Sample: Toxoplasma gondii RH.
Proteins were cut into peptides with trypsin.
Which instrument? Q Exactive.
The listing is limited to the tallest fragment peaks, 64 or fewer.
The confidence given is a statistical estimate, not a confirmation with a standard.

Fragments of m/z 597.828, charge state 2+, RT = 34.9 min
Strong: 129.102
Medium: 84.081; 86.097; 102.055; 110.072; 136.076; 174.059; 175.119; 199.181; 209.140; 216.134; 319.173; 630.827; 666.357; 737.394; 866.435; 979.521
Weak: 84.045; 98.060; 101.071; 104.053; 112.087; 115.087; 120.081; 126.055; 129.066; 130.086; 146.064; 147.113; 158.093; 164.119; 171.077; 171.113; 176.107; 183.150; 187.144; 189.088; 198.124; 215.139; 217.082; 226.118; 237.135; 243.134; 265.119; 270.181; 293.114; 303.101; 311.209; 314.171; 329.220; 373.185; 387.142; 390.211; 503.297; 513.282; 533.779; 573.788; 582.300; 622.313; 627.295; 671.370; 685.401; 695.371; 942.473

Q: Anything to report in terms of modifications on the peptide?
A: No modifications to list.

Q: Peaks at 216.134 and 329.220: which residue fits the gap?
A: The separation is 113.086, consistent with leucine or isoleucine (L/I) at residue mass 113.084.

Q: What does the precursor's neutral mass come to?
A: M = (m/z − 1.00728) × 2 = 1193.641 Da.

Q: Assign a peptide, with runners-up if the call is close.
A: SKLEAYISQR, 99%

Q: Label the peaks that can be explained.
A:
L/I immonium: 86.097
K-NH3 immonium: 84.081
y1: 175.119
y6: 737.394
y8: 979.521
b2: 216.134
y7: 866.435
Y immonium: 136.076
E immonium: 102.055
y5: 666.357
b3: 329.220
b3-H2O: 311.209
E-H2O immonium: 84.045
y4: 503.297
b2-H2O: 198.124
y1-NH3: 158.093
y3: 390.211
y3-NH3: 373.185
R-NH3 immonium: 112.087
Q immonium: 101.071
internal-LEA: 314.171